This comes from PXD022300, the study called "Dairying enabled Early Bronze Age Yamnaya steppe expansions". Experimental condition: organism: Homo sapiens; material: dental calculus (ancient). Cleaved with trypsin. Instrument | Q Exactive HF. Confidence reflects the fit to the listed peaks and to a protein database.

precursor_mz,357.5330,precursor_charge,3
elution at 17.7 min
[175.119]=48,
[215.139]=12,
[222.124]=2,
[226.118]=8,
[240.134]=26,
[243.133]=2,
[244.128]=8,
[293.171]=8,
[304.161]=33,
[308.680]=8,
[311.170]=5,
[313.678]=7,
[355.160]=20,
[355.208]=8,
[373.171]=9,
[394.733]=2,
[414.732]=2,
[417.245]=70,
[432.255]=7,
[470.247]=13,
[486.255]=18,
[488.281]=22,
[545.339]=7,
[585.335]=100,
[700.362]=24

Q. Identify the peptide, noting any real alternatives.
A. IEKDPALER (very strong)

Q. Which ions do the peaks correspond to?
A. y1 = 175.12, y2 = 304.16, y3 = 417.25, y4 = 488.28, y5 = 585.34, y5++ = 293.17, y6 = 700.36, y7++ = 414.73, b2 = 243.13, b4 = 486.26, y8-H2O++ = 470.25, a2 = 215.14, internal-KD = 244.13, internal-EKD-H2O = 355.16, internal-EKD = 373.17

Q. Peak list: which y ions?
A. y1, y2, y3, y4, y5, y6 and y7.

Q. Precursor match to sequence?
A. The expected m/z is 357.5329, making the error +0.4 ppm.